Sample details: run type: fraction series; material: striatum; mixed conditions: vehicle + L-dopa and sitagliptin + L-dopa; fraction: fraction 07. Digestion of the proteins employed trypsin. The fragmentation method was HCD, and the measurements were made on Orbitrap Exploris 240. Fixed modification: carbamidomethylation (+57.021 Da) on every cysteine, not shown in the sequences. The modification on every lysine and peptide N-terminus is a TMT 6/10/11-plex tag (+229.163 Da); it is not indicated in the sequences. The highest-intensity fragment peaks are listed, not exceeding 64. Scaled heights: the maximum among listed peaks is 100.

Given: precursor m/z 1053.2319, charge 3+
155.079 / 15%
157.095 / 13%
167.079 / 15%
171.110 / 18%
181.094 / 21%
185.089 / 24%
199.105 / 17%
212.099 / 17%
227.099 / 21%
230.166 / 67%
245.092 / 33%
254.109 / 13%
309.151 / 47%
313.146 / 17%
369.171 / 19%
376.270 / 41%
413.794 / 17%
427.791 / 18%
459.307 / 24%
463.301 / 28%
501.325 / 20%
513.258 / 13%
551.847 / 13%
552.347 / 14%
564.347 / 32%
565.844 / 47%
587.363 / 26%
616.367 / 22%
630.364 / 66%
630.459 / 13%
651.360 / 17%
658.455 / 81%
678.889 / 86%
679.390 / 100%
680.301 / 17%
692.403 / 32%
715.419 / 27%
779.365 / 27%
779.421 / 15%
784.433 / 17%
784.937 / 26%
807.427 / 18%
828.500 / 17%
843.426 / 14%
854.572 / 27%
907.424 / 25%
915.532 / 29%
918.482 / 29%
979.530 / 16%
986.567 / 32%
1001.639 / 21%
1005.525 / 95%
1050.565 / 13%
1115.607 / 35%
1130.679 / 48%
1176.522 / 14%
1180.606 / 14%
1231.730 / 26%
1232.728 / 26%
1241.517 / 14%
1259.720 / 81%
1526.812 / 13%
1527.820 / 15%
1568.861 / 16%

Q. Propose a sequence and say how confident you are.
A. AKPVFEEPPNPTNVEASLQQM[Oxidation]K
Confidence in the match: 99%

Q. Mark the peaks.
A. 230.166 is tag ion; 309.151 is int PPN; 313.146 is int NPT; 376.270 is y1; 427.791 is b4^2; 459.307 is y2-CH4SO; 501.325 is b5^2; 565.844 is b6^2; 587.363 is y3-CH4SO; 630.364 is b7^2; 630.459 is a2; 651.360 is y3; 658.455 is b2; 678.889 is b8^2; 679.390 is b8^2+i; 715.419 is y4-CH4SO; 779.421 is y4; 784.433 is b10^2; 784.937 is b10^2+i; 828.500 is y5-CH4SO; 854.572 is b4; 915.532 is y6-CH4SO; 979.530 is y6; 986.567 is y7-CH4SO; 1001.639 is b5; 1050.565 is y7; 1115.607 is y8-CH4SO; 1130.679 is b6; 1231.730 is a7; 1232.728 is a7+i; 1259.720 is b7; 1526.812 is y12-CH4SO; 1527.820 is y12-CH4SO+i

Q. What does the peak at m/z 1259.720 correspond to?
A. The ion b7 accounts for m/z 1259.720: the first 7 residues (AKPVFEE), charge 1+.

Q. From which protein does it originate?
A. Tropomodulin-2 (Tmod2, Q9JKK7), residues 172 to 193.